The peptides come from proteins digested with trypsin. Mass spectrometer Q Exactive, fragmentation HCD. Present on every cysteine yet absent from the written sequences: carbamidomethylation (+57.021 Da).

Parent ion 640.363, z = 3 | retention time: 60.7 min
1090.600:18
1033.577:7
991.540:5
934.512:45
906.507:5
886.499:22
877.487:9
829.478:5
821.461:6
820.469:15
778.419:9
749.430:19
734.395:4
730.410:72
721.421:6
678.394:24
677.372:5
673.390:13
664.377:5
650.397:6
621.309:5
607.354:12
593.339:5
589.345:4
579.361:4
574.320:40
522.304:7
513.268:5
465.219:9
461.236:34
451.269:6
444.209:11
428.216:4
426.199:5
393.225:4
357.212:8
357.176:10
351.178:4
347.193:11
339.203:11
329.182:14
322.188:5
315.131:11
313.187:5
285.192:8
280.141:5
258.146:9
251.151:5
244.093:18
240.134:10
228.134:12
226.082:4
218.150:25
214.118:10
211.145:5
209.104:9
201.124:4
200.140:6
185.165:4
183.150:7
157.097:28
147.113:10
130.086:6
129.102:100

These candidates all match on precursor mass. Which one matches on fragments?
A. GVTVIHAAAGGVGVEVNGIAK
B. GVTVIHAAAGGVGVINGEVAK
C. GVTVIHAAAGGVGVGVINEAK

Candidate C: GVTVIHAAAGGVGVGVINEAK. Matched b and y ions stand at 16 for A, 16 for B and 20 for C.

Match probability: 0.99
Peak assignments: y1 = 147.113, y2 = 218.150, y3 = 347.193, y4 = 461.236, y5 = 574.320, y6 = 673.390, y7 = 730.410, y8 = 829.478, y9 = 886.499, b2 = 157.097, b3 = 258.146, b4 = 357.212, b6 = 607.354, b7 = 678.394, b8 = 749.430, b9 = 820.469, b10 = 877.487, b11 = 934.512, b12 = 1033.577, b13 = 1090.600, y1-NH3 = 130.086, y2-H2O = 200.140, y2-NH3 = 201.124, y3-H2O = 329.182, y4-NH3 = 444.209, b3-H2O = 240.134, b4-H2O = 339.203, b6-H2O = 589.345, b16-H2O²⁺ = 664.377, a2 = 129.102, a6 = 579.361, a7 = 650.397, HA internal = 209.104, AAA internal = 214.118, NE-H2O internal = 226.082, IN internal = 228.134, NE internal = 244.093, IH internal = 251.151, HAA internal = 280.141, GVGV internal = 313.187, NEA internal = 315.131, IHA internal = 322.188, HAAA internal = 351.178, INE internal = 357.176, IHAA internal = 393.225, INEA internal = 428.216, TVIH internal = 451.269